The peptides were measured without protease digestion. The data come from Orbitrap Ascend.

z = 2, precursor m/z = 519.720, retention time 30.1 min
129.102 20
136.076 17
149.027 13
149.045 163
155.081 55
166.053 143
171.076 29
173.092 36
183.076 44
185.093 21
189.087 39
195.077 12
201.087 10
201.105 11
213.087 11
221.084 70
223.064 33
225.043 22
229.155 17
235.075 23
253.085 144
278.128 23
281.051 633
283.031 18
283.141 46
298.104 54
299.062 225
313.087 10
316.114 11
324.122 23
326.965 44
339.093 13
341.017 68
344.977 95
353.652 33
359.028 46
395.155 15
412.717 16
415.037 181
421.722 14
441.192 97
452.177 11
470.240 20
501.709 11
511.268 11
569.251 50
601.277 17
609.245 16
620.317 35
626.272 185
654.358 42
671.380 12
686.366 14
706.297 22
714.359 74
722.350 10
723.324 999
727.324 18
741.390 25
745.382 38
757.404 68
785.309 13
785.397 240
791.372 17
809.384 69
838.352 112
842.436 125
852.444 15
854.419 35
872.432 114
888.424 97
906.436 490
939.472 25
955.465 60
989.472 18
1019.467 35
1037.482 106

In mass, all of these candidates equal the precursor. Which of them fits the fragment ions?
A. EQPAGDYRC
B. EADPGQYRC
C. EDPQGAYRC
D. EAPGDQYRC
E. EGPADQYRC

B

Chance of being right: 99%
Fragment annotation:
* 136.076 = Imm-Y
* 173.092 = a2
* 183.076 = b2-H2O
* 201.087 = b2
* 278.128 = y2
* 283.141 = int PGQ
* 298.104 = b3-H2O
* 316.114 = b3
* 353.652 = y6-NH3 2+
* 395.155 = b4-H2O
* 441.192 = y3
* 452.177 = b5-H2O
* 569.251 = y4
* 609.245 = y5-NH3
* 626.272 = y5
* 706.297 = y6-NH3
* 723.324 = y6
* 838.352 = y7
Likely also present: MPSRELASM[Oxidation]/2 at m/z 519.24, with y1 166.053, y2 253.085, y3 324.122, b5 601.277, b6 714.359, y6 722.350, b7 785.397, y7 809.384, b8 872.432, y8 906.436